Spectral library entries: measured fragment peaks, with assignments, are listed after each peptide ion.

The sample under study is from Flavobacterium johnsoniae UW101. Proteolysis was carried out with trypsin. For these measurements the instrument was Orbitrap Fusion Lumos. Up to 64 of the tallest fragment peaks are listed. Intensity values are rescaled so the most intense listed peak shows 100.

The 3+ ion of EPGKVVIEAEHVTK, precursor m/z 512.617
129.102;30 <y1-18>
130.085;12 <y1-17>
147.112;17 <y1>
171.148;7
173.092;6
175.118;6
181.096;8
185.164;6
186.123;33 <int. GK>
209.091;16 <b2-18>
230.149;5 <y2-18>
237.134;14 <int. HV>
242.647;12 <y4^2+>
243.133;8 <int. IE>
248.160;15 <y2>
267.181;5
282.679;5
285.192;5 <int. GKV>
338.145;16 <int. AEH>
342.687;17 <y6^2+>
347.228;15 <y3>
366.176;7 <int. EHV>
384.261;5 <int. GKVV>
394.207;18 <b4-18>
398.202;16 <y7-18^2+>
437.213;14 <int. AEHV>
449.177;9
463.750;10 <y8^2+>
465.281;19
467.188;9 <int. EAEH>
469.312;14
470.274;4
475.266;31
477.255;4
484.286;31 <y4>
493.276;89 <b5-18>
506.615;23 <precursor-18^3+>
520.249;5
538.260;10
548.246;5
564.350;26
566.255;23
580.271;4
586.307;15 <b11-18^2+>
592.344;100 <b6-18>
595.316;7 <b11^2+>
606.360;7
613.328;16 <y5>
639.419;6
649.294;9
667.302;7
677.430;12
679.342;10
684.365;61 <y6>
705.428;34 <b7-18>
780.380;6
795.398;23 <y7-18>
813.408;74 <y7>
834.469;10 <b8-18>
879.450;4
926.492;34 <y8>
953.501;14
1025.556;8 <y9>
1034.547;9 <b10-18>
Posterior probability: 0.99